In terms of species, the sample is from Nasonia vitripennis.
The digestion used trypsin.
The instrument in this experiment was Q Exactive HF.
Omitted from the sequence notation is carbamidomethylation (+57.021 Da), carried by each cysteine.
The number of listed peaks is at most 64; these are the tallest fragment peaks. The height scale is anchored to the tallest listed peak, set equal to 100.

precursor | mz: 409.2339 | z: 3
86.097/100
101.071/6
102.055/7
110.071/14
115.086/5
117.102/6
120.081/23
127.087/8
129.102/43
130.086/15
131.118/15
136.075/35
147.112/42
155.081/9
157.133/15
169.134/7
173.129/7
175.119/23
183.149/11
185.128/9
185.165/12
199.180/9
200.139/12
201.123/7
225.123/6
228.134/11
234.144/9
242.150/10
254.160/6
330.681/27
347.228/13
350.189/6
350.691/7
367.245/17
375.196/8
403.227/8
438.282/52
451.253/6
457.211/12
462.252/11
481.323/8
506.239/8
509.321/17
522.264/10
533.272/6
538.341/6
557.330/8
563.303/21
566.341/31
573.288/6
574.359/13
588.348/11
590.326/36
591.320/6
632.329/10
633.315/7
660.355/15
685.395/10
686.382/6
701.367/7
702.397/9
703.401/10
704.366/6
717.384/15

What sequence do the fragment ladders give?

The precursor ion (m/z 409.2339, charge 3+) has a neutral mass of 1224.680 Da.

y ladder, read from the C-terminal end, beginning with water plus a proton (19.018):
y1 147.112: +128.094 = K
y2 234.144: +87.032 = S
y3 347.228: +113.084 = L/I
y4 462.252: +115.024 = D
y5 563.303: +101.051 = T
y6 660.355: +97.052 = P
y7 717.384: +57.029 = G
From the last y ion up to MH+: 508.30 = a gap (residues unknown)

b ions, from the N-terminus, starting at a proton (1.007):
b2 254.160: +253.153 = a gap that fits P + R (order open)
b3 367.245: +113.085 = L/I
b4 438.282: +71.037 = A
b5 509.321: +71.039 = A
b6 566.341: +57.020 = G

Combined: {253.153}LAAGPTDLSK. These steps give only the mass of each gap. Leu and Ile weigh the same, so both are written L.

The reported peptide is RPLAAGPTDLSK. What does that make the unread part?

253.153 = RP (calculated 253.154)
The whole peptide comes to 1224.683 Da, against 1224.680 measured.

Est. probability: 99%
What each peak is: {"imm. L/I": 86.097, "int GP-CO": 127.087, "y1-H2O": 129.102, "y1-NH3": 130.086, "y1": 147.112, "int GP": 155.081, "int LA-CO": 157.133, "int LS-CO": 173.129, "b3-H2O 2+": 175.119, "int LA": 185.128, "int LS": 201.123, "y2": 234.144, "b2": 254.160, "y6 2+": 330.681, "y3": 347.228, "y7-H2O 2+": 350.189, "b3": 367.245, "p-H2O 3+": 403.227, "b4": 438.282, "y4": 462.252, "a5": 481.323, "b5": 509.321, "a6": 538.341, "y5": 563.303, "b6": 566.341, "y6": 660.355, "y7": 717.384}